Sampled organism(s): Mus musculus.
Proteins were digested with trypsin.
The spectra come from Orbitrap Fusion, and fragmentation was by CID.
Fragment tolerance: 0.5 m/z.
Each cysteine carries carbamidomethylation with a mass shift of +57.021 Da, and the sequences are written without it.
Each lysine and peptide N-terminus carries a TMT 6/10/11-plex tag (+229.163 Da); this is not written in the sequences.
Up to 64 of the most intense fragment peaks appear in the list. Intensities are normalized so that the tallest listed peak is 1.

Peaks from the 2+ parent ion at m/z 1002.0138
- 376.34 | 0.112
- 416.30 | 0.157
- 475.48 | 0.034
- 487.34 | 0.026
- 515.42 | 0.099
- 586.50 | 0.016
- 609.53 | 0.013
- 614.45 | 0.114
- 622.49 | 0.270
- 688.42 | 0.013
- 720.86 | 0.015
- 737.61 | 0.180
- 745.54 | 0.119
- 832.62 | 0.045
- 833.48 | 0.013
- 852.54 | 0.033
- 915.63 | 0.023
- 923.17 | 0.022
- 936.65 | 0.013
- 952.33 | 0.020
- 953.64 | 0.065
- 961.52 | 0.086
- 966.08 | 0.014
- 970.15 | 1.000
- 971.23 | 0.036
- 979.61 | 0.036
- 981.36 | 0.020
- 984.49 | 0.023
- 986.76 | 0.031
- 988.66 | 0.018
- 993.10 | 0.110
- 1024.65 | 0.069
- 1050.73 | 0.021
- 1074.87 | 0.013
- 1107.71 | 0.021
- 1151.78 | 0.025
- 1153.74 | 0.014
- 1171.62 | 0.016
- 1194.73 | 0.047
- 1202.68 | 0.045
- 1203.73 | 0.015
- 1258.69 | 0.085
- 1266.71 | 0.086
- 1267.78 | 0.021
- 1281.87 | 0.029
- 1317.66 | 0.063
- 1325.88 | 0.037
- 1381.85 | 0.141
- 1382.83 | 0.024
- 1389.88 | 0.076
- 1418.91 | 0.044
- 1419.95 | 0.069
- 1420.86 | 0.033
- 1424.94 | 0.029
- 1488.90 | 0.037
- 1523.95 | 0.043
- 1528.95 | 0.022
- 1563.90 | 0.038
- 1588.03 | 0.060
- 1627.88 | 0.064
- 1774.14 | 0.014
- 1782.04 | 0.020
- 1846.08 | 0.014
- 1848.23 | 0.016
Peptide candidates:
* ADVVMSM[+15.9949]ATDDFVK - 99%
Modified residues: oxidation on M7
Chemical formula: C81[13C]8H145N17[15N]2O28S2
Calculated mass: 2002.0157 Da
Mass error: -1.3 ppm
Intensity explained: 55%
Cleavages seen: 12 of 13
Source protein: Hydroxysteroid dehydrogenase-like protein 2 (Hsdl2, Q2TPA8)
Precursor neutral mass: 2002.013 Da
Fragment annotation: y3 (622.49), y4 (737.61), b2 (416.30), b11 (1381.85), b5 (745.54), b4 (614.45), y1 (376.34), prec-H2O(2+) (993.10), b3 (515.42), b7-H2O (961.52), b10 (1266.71), y9 (1258.69), y10 (1389.88), y7 (1024.65), y6 (953.64), b13 (1627.88), y12 (1588.03), b6 (832.62), y11 (1488.90), b7 (979.61), y2 (475.48), y5 (852.54), a3 (487.34), b9 (1151.78), b11 iso1 (1382.83), b12 (1528.95), b8 (1050.73), b10 iso1 (1267.78), y8-H2O (1153.74), b6 iso1 (833.48), y6-NH3 (936.65)